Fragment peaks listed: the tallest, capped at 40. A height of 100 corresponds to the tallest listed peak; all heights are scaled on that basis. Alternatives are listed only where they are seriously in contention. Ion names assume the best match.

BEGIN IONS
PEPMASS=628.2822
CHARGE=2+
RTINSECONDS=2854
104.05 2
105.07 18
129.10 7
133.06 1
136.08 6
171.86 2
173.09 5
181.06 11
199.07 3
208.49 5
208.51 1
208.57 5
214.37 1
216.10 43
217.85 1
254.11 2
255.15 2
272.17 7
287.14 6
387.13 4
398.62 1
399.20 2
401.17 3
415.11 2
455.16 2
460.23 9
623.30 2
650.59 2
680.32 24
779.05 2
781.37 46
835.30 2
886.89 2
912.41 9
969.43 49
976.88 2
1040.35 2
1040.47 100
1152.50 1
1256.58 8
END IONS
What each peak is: immonium M (104.05), immonium Y (136.08), b2-NH3 (199.07), b2 (216.10), y2-NH3 (255.15), y2 (272.17), b3 (287.14), y4 (460.23), y5 (623.30), y6 (680.32), y7 (781.37), y8 (912.41), y9 (969.43), y10 (1040.47)
Interpretation: SQAGMTGYGMPR, 99%
Mods: none; Elemental formula: C51H82N16O17S2; Theoretical neutral mass: 1254.5485 Da; Precursor error: +1.1 ppm; Share of listed intensity explained: 76%; Backbone bonds with an ion: 8 of 11

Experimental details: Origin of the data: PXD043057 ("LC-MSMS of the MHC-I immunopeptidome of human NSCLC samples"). Source organism: Homo sapiens. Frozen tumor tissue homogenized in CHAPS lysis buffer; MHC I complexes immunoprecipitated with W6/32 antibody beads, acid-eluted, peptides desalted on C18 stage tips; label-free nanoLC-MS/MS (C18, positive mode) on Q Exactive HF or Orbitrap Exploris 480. Sample details: material: lung tumor tissue; clinical group: non-small cell lung carcinoma; extract: MHC class I immunoprecipitation (W6/32), eluted peptides. The peptides were not produced by a protease digestion step.